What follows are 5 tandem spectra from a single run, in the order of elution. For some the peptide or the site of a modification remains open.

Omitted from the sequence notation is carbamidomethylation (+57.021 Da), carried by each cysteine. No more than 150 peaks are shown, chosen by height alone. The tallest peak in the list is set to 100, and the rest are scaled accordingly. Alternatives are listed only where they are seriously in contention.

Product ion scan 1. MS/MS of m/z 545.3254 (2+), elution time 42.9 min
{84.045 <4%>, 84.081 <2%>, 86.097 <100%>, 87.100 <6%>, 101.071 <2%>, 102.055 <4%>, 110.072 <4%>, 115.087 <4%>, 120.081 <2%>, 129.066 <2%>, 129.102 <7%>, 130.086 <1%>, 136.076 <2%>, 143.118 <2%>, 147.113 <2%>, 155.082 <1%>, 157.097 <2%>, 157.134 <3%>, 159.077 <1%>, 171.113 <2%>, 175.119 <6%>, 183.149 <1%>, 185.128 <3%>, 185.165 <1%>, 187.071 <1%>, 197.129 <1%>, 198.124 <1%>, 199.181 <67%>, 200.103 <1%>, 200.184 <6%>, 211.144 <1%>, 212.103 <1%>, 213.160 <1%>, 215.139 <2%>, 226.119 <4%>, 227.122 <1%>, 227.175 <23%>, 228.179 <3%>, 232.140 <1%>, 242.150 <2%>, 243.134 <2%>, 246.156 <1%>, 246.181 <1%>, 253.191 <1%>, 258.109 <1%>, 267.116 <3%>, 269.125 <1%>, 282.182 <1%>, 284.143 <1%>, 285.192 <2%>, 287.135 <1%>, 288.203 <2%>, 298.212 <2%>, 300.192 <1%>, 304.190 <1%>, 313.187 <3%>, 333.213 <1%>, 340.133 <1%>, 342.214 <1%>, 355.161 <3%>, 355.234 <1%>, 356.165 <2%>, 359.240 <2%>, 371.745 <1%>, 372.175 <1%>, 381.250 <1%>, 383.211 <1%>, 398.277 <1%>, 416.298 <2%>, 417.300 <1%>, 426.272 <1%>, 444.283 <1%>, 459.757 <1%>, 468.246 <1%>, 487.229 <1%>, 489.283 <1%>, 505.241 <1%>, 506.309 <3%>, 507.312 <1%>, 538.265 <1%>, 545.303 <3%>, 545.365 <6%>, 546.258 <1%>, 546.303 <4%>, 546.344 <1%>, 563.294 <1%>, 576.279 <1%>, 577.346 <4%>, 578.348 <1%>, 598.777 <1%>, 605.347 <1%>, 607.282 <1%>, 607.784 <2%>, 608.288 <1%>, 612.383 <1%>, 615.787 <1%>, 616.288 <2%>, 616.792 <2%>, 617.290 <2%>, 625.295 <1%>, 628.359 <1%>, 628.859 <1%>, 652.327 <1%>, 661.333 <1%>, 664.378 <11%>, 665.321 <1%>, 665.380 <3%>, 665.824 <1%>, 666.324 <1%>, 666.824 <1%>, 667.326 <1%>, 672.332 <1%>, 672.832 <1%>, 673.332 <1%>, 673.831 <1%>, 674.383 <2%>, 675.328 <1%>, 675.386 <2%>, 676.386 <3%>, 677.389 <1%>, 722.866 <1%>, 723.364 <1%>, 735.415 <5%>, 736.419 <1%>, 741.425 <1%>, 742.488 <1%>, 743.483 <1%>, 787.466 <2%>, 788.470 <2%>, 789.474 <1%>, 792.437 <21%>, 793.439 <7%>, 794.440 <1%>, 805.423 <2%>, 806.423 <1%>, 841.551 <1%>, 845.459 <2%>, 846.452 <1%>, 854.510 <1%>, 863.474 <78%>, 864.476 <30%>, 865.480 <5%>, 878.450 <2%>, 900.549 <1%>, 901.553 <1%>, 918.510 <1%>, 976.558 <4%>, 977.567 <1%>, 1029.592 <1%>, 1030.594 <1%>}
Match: none found

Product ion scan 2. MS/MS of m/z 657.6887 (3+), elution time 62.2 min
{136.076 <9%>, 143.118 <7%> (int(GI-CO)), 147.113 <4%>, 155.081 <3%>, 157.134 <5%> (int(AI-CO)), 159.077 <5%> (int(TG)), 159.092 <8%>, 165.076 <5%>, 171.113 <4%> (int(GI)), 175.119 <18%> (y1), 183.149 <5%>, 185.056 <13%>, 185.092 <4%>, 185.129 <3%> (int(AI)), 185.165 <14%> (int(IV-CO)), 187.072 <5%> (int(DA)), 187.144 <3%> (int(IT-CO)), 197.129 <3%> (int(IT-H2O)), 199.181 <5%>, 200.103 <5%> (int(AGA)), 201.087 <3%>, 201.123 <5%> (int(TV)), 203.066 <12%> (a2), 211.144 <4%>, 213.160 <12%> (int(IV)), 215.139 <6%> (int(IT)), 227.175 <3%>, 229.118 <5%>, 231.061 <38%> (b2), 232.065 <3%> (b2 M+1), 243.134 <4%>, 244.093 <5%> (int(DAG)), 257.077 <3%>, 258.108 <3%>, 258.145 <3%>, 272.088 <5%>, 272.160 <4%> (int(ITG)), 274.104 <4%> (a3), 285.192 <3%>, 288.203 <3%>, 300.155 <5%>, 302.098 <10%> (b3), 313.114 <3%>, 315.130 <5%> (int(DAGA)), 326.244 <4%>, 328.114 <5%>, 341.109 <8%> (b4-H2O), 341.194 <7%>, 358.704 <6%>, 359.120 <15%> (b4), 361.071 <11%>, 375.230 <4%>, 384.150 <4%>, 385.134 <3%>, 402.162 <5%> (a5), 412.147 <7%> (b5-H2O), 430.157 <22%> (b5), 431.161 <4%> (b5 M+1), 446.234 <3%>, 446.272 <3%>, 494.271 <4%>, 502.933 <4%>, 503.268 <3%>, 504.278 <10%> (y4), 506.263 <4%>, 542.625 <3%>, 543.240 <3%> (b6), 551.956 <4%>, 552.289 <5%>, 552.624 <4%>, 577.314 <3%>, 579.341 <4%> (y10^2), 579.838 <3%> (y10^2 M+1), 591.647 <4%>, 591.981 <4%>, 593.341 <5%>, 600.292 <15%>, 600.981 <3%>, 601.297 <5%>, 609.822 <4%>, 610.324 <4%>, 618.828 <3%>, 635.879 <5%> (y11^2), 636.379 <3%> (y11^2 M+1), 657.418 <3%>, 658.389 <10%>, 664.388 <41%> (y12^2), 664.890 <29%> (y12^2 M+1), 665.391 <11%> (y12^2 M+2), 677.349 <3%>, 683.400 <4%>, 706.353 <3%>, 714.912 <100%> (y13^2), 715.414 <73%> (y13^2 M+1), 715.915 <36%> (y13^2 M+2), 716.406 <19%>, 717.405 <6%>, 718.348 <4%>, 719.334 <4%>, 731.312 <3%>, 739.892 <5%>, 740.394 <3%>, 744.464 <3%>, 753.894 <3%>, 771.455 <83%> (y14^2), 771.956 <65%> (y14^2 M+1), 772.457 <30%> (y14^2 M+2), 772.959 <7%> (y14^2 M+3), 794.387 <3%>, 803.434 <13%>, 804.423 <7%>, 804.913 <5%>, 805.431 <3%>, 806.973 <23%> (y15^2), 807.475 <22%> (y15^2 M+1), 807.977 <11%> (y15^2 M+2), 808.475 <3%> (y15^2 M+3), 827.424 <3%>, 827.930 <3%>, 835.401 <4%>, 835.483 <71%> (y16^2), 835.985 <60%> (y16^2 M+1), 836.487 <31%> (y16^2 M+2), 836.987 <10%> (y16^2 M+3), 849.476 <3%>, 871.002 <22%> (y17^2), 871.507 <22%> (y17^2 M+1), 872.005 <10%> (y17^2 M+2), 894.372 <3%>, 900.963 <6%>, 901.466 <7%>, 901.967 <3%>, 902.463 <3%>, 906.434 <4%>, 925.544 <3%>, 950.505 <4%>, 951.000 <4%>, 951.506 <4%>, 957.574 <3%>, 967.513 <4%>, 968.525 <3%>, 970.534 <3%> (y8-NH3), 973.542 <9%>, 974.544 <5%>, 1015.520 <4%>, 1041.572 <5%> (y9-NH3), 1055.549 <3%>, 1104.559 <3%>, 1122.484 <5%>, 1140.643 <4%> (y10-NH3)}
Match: DDAGAITGIVAVIRDETVR
Confidence in the match: near certain
Competing matches: -
Elemental formula: C83H143N25O30 | Organism: Cupriavidus necator | Residues whose order the peaks leave open: V10-D15, E16-V18
Apparently also in the isolation window: RFGLNHIEPATLEELAEEMGLTR, 4+, precursor 657.34. Ions: y4 446.27, y5 577.31, y6 706.35, y7 835.40, y8 906.43, b8 967.51

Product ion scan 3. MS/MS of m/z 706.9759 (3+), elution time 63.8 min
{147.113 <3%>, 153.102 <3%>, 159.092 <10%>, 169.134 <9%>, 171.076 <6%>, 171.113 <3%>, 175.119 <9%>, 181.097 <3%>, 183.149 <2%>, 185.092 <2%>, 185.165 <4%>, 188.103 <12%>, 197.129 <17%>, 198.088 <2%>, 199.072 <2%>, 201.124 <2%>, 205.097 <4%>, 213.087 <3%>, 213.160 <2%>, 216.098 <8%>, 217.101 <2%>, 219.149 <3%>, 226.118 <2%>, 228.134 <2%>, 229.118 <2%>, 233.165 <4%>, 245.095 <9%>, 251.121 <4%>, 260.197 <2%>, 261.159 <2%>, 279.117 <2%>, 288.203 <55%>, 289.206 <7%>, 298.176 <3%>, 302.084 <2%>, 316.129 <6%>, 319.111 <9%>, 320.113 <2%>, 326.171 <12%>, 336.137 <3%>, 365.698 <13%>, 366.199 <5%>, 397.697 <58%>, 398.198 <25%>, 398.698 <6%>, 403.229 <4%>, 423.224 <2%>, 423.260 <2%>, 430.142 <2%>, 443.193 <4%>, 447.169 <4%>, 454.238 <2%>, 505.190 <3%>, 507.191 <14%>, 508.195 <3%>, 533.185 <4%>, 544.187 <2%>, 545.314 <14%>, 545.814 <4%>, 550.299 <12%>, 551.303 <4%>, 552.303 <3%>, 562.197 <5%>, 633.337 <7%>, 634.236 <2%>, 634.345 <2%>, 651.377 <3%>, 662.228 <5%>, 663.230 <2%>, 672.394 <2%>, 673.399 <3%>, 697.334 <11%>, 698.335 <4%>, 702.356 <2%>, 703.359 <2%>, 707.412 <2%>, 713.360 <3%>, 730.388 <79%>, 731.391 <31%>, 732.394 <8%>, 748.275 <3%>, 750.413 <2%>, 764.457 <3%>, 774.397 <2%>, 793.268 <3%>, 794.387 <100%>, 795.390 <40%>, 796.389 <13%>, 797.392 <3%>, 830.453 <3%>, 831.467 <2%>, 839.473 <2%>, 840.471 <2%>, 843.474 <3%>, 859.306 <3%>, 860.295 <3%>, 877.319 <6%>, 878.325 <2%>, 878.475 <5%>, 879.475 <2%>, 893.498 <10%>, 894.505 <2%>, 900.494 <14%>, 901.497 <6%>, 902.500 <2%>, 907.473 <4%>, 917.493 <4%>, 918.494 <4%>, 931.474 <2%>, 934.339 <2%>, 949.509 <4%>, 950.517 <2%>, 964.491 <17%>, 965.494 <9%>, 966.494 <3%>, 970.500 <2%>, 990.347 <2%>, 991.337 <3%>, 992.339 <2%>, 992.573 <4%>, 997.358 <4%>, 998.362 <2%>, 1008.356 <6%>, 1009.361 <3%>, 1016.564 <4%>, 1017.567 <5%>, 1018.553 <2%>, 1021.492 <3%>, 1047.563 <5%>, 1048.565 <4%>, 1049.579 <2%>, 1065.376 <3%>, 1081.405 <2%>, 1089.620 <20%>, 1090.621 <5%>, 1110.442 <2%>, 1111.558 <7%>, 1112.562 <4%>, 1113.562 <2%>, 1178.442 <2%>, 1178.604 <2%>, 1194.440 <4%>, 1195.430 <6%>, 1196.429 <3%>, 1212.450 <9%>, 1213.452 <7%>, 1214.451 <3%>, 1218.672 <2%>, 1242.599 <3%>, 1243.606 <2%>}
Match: none found

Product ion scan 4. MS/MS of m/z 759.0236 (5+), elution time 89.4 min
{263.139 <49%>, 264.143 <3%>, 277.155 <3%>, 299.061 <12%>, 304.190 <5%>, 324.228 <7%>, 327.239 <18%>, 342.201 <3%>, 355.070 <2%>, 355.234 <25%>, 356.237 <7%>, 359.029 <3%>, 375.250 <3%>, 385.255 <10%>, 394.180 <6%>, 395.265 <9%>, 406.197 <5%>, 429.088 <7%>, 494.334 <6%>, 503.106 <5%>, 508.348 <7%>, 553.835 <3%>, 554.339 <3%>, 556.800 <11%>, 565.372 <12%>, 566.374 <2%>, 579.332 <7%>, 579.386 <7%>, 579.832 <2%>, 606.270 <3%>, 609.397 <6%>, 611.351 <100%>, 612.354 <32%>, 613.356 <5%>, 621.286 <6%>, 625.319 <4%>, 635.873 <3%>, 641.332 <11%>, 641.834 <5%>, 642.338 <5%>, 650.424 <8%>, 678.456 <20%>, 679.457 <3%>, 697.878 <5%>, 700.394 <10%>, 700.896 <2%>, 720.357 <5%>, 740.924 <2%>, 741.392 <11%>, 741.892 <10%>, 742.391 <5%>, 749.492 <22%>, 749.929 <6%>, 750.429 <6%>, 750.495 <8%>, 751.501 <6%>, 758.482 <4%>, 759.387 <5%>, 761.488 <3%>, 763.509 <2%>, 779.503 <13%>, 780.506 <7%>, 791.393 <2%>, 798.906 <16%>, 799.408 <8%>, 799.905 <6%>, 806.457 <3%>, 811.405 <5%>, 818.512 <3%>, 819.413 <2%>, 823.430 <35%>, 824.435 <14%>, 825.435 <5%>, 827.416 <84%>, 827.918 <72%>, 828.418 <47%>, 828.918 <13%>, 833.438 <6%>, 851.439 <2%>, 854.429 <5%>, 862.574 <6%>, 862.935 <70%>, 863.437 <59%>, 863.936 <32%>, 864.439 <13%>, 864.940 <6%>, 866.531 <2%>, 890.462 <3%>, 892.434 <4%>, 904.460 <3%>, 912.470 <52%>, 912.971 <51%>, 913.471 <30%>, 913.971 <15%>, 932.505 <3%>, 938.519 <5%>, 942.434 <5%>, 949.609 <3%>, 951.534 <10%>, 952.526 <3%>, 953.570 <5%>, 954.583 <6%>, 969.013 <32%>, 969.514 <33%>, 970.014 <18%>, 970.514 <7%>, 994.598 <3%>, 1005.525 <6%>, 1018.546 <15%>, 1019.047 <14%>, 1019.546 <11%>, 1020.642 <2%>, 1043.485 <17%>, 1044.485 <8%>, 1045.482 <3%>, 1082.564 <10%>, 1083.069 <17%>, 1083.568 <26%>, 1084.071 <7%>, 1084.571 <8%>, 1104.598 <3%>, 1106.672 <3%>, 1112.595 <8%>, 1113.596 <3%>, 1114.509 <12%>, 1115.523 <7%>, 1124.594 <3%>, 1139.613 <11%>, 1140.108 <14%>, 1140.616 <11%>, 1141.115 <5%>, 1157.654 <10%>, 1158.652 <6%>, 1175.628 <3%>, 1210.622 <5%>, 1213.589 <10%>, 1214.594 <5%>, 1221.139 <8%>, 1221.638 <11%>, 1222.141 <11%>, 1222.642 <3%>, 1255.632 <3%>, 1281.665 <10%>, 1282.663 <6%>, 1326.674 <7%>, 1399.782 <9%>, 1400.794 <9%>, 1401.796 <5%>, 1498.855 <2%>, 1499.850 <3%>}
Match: none found

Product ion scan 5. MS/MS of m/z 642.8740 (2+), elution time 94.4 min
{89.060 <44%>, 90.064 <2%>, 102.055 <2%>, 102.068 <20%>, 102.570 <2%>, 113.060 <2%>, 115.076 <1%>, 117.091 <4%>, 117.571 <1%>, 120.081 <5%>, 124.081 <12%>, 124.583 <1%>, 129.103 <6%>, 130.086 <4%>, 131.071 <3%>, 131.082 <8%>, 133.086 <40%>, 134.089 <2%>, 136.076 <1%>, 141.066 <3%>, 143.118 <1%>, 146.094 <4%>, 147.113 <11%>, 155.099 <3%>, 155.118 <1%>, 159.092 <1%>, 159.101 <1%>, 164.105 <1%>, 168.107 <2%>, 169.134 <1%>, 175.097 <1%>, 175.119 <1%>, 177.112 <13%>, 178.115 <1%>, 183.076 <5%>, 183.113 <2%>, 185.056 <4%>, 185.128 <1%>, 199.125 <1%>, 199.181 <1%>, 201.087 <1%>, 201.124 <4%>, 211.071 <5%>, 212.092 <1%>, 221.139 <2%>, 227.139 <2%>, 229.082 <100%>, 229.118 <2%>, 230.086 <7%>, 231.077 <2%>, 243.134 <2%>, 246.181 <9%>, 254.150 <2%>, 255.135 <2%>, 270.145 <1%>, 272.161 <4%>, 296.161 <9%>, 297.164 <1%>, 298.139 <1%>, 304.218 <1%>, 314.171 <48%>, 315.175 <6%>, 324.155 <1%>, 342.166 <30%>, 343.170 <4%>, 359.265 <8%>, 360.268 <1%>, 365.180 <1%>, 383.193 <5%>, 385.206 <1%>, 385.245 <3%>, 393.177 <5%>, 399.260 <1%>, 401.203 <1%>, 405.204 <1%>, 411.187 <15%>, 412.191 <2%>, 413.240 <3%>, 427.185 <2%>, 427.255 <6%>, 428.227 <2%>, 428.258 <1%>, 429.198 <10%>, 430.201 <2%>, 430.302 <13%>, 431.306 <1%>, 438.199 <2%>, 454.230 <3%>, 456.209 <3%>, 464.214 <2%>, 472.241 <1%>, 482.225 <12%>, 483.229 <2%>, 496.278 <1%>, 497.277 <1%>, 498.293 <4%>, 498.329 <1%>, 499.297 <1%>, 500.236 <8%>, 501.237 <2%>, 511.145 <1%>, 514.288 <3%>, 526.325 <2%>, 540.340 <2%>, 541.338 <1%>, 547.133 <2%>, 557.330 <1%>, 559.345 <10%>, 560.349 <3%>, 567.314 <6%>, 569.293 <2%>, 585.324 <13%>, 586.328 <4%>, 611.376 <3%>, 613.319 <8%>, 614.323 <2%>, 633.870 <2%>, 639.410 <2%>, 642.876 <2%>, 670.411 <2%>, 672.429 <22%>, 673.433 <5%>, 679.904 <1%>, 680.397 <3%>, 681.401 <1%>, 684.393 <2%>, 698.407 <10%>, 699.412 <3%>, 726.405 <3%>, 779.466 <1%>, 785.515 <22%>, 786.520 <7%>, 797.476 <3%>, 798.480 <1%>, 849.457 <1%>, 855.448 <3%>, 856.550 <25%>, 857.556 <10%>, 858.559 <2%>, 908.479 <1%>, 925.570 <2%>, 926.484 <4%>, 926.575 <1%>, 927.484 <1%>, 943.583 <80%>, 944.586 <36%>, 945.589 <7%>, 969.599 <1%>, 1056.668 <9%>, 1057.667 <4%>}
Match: unknown

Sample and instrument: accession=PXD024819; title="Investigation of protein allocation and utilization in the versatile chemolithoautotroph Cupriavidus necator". This sample is of Cupriavidus necator H16 origin. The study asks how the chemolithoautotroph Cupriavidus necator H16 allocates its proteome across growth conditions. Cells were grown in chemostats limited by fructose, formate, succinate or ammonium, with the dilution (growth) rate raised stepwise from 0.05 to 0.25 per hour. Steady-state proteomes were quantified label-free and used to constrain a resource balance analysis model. Experimental condition: strain: H16 (DSM 428); genome: GCA_000009285.2; material: whole cells; setting: chemostat steady state; medium: minimal medium, ammonium limitation (fructose carbon source); dilution rate: 0.20 per hour. Cleavage enzyme: trypsin. Fragmentation by HCD; spectra measured on Q Exactive HF.